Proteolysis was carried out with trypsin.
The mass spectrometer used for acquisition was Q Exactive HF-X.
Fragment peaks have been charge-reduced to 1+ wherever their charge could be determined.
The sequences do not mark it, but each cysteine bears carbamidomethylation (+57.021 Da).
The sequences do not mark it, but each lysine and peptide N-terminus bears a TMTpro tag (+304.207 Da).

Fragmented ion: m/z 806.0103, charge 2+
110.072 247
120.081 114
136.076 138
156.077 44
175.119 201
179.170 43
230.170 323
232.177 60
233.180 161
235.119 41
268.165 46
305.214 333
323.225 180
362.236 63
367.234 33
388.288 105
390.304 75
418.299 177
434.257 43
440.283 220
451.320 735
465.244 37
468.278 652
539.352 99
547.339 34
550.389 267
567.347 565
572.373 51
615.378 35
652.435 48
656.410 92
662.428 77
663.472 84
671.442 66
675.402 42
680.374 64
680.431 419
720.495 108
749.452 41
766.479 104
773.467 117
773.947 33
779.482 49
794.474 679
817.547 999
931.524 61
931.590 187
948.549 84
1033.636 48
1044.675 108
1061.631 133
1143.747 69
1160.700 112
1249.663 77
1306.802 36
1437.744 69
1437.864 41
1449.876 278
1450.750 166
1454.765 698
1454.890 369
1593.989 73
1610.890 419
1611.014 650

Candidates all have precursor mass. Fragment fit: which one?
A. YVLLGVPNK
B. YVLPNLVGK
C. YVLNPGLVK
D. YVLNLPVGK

Pick C, YVLNPGLVK. b and y ions matched to peaks: 10 for A, 10 for B, 16 for C and 11 for D.

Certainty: firm
Peak identities: 136.08 (imm Y) | 268.17 (int(PGL)) | 305.21 (tag ion) | 367.23 (int(PGLV)) | 440.28 (a1) | 451.32 (y1) | 468.28 (b1) | 539.35 (a2) | 550.39 (y2) | 567.35 (b2) | 572.37 (y8++) | 652.44 (a3) | 663.47 (y3) | 680.43 (b3) | 720.50 (y4) | 766.48 (a4) | 794.47 (b4) | 817.55 (y5) | 931.52 (b6-NH3) | 931.59 (y6) | 948.55 (b6) | 1033.64 (a7) | 1044.68 (y7) | 1061.63 (b7) | 1143.75 (y8) | 1160.70 (b8) | 1611.01 (prec)